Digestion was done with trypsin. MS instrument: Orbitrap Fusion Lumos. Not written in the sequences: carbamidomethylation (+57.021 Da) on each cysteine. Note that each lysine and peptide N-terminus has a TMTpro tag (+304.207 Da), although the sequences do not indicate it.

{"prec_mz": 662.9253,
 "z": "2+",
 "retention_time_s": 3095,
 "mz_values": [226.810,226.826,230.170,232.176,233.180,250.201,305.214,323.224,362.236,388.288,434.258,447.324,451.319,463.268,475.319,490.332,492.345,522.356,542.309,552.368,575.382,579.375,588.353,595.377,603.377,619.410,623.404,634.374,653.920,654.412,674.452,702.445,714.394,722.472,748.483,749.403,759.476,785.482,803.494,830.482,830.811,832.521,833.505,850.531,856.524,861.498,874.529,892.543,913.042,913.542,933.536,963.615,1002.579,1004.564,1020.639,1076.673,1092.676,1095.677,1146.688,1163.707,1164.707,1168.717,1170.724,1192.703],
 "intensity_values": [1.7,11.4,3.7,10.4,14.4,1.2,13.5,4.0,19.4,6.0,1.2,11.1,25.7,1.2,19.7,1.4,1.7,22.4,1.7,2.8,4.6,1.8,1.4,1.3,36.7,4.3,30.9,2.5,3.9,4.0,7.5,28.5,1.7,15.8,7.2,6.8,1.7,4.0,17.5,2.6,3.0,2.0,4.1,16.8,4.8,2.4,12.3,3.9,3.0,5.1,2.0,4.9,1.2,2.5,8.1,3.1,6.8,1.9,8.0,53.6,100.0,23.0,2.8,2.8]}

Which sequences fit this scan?
  GIQVTAK [0.99]

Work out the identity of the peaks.
305.214 -> tag ion, 362.236 -> b1, 447.324 -> a2, 451.319 -> y1, 475.319 -> b2, 522.356 -> y2, 575.382 -> a3, 603.377 -> b3, 623.404 -> y3, 653.920 -> p-18^2, 654.412 -> p-17^2, 674.452 -> a4, 702.445 -> b4, 722.472 -> y4, 785.482 -> b5-18, 803.494 -> b5, 832.521 -> y5-18, 833.505 -> y5-17, 850.531 -> y5, 856.524 -> b6-18, 874.529 -> b6, 963.615 -> y6

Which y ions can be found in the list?
y1, y2, y3, y4, y5 and y6.

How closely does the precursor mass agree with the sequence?
From the calculated m/z, 662.9258, an error of -0.8 ppm follows.

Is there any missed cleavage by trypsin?
No, none.